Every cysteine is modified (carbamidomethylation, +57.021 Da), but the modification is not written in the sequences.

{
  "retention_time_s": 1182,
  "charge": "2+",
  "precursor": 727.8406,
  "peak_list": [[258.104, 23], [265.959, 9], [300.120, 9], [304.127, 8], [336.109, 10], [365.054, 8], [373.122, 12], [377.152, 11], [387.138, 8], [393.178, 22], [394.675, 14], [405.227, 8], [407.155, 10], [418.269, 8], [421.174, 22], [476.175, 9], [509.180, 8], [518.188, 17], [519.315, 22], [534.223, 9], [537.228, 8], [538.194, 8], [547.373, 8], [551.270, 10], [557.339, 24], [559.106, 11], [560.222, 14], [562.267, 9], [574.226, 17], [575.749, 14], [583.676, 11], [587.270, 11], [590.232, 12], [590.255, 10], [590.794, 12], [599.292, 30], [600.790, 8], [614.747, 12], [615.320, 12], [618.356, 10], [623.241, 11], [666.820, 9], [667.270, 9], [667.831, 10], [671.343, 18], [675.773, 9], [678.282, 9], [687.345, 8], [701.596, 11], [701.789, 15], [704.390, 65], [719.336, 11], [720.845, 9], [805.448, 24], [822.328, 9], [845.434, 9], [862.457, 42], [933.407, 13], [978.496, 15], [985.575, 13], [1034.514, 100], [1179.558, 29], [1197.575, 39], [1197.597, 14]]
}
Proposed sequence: DAAYGDGTANTAVTK, 99%
Chemical formula: C60H95N17O25 | Error: -1.3 ppm | Matched intensity: 47% | Backbone bonds with an ion: 8 of 14 | From protein: Alpha-N-acetylglucosaminidase (CCNA_00574, A0A0H3C518) | Protein's organism: Caulobacter vibrioides | Stretches of unproven order: D1-A3, G5-D6, A12-K15
Annotation:
* 258.104 = b3
* 393.178 = a4
* 407.155 = internal-AYGD
* 418.269 = y4
* 421.174 = b4
* 519.315 = y5
* 599.292 = y12^2
* 704.390 = y7
* 719.336 = p-17^2
* 805.448 = y8
* 822.328 = b9
* 845.434 = y9-17
* 862.457 = y9
* 1034.514 = y11
* 1179.558 = y12-18
* 1197.575 = y12

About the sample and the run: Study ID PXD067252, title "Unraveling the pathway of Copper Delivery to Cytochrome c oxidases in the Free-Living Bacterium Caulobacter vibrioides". The sample derives from Caulobacter vibrioides NA1000. Proteins were subjected to digestion with trypsin. Instrument for these spectra: timsTOF Pro.